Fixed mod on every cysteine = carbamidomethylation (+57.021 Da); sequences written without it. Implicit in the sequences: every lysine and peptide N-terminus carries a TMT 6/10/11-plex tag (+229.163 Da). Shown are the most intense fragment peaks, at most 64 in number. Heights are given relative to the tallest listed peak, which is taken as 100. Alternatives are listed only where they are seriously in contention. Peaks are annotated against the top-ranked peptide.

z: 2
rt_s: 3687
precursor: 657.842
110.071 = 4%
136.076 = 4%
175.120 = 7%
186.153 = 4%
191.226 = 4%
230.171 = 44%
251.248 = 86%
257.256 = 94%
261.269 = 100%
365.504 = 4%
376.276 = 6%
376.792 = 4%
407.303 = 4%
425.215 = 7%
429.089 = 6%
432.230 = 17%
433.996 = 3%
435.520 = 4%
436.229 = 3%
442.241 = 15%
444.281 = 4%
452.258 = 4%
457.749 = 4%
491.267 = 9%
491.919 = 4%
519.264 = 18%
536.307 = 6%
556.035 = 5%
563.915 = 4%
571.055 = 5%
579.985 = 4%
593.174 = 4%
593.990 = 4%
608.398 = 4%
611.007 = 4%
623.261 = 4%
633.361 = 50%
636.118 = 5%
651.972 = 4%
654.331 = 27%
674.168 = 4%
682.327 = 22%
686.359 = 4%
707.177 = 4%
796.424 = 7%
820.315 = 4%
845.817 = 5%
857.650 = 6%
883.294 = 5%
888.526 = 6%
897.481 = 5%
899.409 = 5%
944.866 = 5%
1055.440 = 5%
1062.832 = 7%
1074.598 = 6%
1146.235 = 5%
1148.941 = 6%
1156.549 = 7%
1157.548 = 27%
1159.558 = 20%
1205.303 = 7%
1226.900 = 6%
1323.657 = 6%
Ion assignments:
376.276 → y1
536.307 → y2
633.361 → y3
796.424 → y4
432.230 → b2
519.264 → b3
682.327 → b4
491.267 → a3
654.331 → a4
136.076 → imm(Y)
230.171 → whole tag
Interpretation: SDSYPCK
Estimated confidence: 95%
Chemical formula: C51[13C]8H93N11[15N]2O18S
Cleavages seen: 5 of 6
From protein: Contactin 1 (MGAL_10B010122, A0A8B6E9I2)
Protein positions: 1129-1135
Species: Mytilus galloprovincialis

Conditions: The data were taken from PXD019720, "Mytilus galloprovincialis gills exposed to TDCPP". The biological material was derived from Mytilus galloprovincialis. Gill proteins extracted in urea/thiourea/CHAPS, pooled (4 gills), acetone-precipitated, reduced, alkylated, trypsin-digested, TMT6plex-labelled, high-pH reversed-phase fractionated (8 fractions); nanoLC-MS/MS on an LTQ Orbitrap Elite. Recorded for this sample: run type: fraction series; material: gills; mixed conditions: control, solvent control (acetone) and TDCPP 10 µg/L at 7 and 28 days; extract: high pH reversed-phase peptide fraction; fraction: fraction 3. The protease here was trypsin. Note that the instrument was LTQ Orbitrap Elite.